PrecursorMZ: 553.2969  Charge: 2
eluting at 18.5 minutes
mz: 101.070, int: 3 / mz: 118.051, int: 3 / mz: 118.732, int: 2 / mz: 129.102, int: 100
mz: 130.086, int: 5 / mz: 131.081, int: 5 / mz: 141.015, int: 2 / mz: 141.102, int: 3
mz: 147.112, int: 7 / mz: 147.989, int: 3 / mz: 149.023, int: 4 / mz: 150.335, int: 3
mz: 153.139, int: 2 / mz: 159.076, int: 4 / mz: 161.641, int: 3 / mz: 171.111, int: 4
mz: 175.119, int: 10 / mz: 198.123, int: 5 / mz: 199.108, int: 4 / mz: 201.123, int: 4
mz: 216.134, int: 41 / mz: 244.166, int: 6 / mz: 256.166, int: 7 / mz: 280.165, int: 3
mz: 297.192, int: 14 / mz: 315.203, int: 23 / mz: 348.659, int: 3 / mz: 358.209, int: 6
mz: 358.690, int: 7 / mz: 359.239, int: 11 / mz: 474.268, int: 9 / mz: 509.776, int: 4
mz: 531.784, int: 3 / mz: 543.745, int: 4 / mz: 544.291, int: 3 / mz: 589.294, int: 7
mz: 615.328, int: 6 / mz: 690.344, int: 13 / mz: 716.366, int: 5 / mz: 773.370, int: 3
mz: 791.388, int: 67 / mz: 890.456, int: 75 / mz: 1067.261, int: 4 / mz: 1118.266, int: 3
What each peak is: 175.119 y1+, 198.123 b2-H2O+, 199.108 b2-NH3+, 201.123 internal VT, 216.134 b2+, 297.192 b3-H2O+, 315.203 b3+, 359.239 y3+, 474.268 y4+, 509.776 y9++, 544.291 precursor-H2O++, 589.294 y5+, 690.344 y6+, 791.388 y7+, 890.456 y8+
Proposed peptides:
  SKVTTDDALR [high, 99%]
Modifications: none
Formula: C45H80N14O18
Theoretical neutral mass: 1104.5775 Da
Matched intensity: 58%
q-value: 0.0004
Source protein: NAD(P)-binding domain-containing protein (AXG93_960s1210, A0A176VIE5)
Observed mass: 1104.579 Da

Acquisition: Organism of origin: Marchantia polymorpha. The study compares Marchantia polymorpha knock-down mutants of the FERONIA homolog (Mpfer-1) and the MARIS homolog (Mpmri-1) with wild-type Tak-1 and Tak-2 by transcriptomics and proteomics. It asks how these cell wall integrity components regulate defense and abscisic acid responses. Sample details: run type: fraction series; material: thallus with rhizoids; pooled conditions: Tak-1, Tak-2, Mpfer-1, Mpmri-1; extract: strong cation exchange fractionation; fraction: SCX fraction 7. The protease here was trypsin. Tandem mass spectra were obtained on Q Exactive Plus by means of HCD fragmentation.